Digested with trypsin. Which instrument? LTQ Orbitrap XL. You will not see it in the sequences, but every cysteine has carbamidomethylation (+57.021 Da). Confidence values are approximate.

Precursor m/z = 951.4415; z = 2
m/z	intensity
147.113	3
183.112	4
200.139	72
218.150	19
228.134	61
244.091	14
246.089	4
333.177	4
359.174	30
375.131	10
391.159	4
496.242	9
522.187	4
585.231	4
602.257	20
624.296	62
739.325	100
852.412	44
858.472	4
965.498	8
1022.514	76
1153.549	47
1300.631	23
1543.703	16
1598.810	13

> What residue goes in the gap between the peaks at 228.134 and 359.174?
They sit 131.040 apart, and that matches methionine (M) (residue mass 131.040).

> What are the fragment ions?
[(147.113, "y1"), (218.150, "y2"), (333.177, "y3"), (496.242, "y4"), (624.296, "y6"), (739.325, "y7"), (852.412, "y8"), (965.498, "y9"), (1022.514, "y10"), (1153.549, "y11"), (1300.631, "y12"), (1543.703, "y14"), (228.134, "b2"), (359.174, "b3"), (602.257, "b5"), (585.231, "b5-NH3"), (200.139, "a2"), (244.091, "internal-NE"), (246.089, "internal-MN"), (375.131, "internal-MNE"), (391.159, "internal-NEF")]

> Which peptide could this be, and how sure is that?
NLMNEFMGLIDGAYDAK 99%

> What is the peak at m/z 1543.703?
m/z 1543.703 is labelled y14, which refers to the last 14 residues (NEFMGLIDGAYDAK), charge 1+.